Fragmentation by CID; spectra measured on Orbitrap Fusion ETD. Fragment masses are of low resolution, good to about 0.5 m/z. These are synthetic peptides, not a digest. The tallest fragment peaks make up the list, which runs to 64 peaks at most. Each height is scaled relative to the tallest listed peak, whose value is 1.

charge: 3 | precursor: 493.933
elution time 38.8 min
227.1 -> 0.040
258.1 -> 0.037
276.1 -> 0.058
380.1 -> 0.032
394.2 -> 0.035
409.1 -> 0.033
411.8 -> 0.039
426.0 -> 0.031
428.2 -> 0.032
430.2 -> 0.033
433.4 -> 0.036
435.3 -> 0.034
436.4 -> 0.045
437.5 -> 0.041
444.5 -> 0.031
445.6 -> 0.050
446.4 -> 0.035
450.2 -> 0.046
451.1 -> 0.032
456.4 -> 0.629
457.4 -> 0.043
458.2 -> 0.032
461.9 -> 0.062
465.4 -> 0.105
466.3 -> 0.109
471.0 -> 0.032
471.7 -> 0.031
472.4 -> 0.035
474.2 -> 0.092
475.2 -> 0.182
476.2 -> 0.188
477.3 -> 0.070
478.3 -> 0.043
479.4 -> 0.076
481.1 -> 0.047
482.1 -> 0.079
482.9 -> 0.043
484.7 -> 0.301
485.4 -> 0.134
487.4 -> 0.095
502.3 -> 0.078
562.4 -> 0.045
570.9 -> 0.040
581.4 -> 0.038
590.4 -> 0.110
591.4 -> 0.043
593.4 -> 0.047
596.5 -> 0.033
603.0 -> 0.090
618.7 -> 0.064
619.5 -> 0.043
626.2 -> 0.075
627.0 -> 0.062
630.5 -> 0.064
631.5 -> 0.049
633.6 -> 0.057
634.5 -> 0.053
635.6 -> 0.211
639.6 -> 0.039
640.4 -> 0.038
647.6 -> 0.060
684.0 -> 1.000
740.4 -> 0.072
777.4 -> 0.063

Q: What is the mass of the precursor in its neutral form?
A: Using (m/z − 1.00728) × 3, the mass is 1478.777 Da.

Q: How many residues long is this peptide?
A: 12 residues.

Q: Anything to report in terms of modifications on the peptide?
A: None to report.

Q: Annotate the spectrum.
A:
ion	m/z
y_4	502.3
y_5	630.5
y_6	777.4
y_10²⁺	635.6
y_11²⁺	684.0
y_11³⁺	456.4
b_5	590.4
b_10²⁺	603.0
b_5 13C	591.4

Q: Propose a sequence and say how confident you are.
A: LPELHIFQPEEK - confident, 99%

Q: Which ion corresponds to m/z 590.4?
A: m/z 590.4 is b_5: the first 5 residues (LPELH), charge 1+.